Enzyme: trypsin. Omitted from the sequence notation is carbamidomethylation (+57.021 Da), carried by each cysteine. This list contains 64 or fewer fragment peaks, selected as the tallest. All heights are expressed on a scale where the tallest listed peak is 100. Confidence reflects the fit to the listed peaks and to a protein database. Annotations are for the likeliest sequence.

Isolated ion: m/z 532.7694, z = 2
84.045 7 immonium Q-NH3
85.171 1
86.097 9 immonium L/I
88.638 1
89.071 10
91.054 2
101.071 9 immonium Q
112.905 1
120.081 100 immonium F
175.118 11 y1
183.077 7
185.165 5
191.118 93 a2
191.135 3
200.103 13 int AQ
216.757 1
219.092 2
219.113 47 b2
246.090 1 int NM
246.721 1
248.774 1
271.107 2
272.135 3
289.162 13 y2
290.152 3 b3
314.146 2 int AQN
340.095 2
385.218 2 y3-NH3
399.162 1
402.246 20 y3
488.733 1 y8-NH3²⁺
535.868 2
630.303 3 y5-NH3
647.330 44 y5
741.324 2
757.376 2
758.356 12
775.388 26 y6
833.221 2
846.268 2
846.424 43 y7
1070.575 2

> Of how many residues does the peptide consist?
9 residues.

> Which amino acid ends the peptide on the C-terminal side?
Arginine (R)

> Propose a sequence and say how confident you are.
AFAQNMLNR
Assignment confidence: 0.99

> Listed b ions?
b2 and b3.

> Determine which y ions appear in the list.
y1, y2, y3, y5, y6 and y7.

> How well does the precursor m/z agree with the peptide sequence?
Taking 532.7689 as the calculated m/z, the error equals +0.9 ppm.

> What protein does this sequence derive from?
SabA N-terminal extracellular adhesion domain-containing protein (EC518_14880, A0A438VNG9, Helicobacter pylori), residues 21 to 29; number of other genes with the same peptide: 1.